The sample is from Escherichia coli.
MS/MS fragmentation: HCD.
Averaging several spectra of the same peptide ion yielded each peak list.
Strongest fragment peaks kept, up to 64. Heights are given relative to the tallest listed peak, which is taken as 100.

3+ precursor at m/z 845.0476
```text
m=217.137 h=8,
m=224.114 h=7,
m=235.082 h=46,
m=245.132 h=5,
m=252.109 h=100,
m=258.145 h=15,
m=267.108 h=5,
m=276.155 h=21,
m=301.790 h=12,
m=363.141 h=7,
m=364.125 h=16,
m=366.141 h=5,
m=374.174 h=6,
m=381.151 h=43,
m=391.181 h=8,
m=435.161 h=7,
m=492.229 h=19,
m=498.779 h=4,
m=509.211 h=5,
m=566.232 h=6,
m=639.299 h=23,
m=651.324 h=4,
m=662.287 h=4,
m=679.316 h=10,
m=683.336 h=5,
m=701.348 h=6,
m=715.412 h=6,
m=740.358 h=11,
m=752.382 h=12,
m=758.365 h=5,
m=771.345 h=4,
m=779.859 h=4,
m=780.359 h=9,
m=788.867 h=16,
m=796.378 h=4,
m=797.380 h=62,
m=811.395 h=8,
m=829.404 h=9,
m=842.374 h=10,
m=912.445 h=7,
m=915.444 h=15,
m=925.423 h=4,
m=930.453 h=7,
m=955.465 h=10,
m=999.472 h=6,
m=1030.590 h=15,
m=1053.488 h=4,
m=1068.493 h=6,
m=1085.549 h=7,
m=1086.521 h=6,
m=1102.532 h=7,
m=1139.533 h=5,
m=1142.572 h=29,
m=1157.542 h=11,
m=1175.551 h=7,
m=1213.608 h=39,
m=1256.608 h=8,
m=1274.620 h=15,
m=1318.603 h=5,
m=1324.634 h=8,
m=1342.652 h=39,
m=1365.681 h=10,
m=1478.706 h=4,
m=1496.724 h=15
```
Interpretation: VWT(ph)ESEKNHEAGGIYLFTDEK
Match confidence: 60%
Alternatives: VWTES(ph)EKNHEAGGIYLFTDEK (40%)
Same sequence; the site is what is uncertain.
Protein: Putative monooxygenase YdhR (ydhR, P0ACX3)
Protein positions: 40-60
Identified fragments (top candidate):
276.155 y2
391.181 y3
492.229 y4
639.299 y5
752.382 y6
915.444 y7
1085.549 y9
1142.572 y10
1213.608 y11
1342.652 y12
740.358 y13^2
797.380 y14^2
258.145 y2-H2O
1324.634 y12-H2O
788.867 y14-NH3^2
224.114 NH-CO internal
252.109 NH internal
267.108 HE internal
363.141 NHE-H2O internal
381.151 NHE internal